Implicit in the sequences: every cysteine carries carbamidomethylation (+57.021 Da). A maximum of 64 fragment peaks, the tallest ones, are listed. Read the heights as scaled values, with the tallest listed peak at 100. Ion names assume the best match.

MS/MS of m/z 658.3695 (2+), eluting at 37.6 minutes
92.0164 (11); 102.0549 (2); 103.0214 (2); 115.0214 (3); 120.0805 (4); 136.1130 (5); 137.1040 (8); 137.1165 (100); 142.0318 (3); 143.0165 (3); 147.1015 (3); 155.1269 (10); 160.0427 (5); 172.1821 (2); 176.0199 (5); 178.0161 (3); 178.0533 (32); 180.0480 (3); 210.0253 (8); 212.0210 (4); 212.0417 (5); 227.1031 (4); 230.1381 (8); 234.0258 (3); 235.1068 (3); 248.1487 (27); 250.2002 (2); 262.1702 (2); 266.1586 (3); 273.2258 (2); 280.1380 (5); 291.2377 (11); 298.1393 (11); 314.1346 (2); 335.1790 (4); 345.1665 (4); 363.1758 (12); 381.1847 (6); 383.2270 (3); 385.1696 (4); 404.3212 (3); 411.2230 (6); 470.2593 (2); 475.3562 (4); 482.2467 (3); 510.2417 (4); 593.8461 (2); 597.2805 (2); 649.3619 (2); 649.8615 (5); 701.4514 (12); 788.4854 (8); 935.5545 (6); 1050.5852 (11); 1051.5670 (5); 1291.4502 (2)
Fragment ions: 155.13 (y1+), 291.24 (y2+), 404.32 (y3+), 475.36 (y4+), 701.45 (y6+), 788.49 (y7+), 935.55 (y8+), 1050.59 (y9+), 593.85 (y10++), 266.16 (b2+), 381.18 (b3+), 137.12 (y1-H2O+), 273.23 (y2-H2O+), 248.15 (b2-H2O+), 363.18 (b3-H2O+), 510.24 (b4-H2O+), 597.28 (b5-H2O+), 102.05 (a1+), 649.36 (parent-H2O++), 649.86 (parent-NH3++), 298.14 (PEA internal), 314.13 (SPE internal), 385.17 (SPEA internal), 411.22 (PEAL internal), 120.08 (immonium F)
Best match: EK[Label:13C(6)15N(2)]DFSPEALK[Label:13C(6)15N(2)]K[Label:13C(6)15N(2)]
Conf.: 99%
Modifications: a heavy SILAC label on K2, a heavy SILAC label on K10 and a heavy SILAC label on K11
Theoretical neutral mass: 1314.7246 Da
Precursor mass error: -0.1 ppm
Bonds covered: 9 of 10
From protein: Eukaryotic translation initiation factor 3 subunit H (EIF3H, O15372)
Protein positions: 179-189
Measured neutral mass: 1314.724 Da
Residues the ladder does not order: P6-E7

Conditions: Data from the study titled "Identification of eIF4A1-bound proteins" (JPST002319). The sample analysed here came from Homo sapiens. The sample was digested using trypsin. MS instrument: Q Exactive.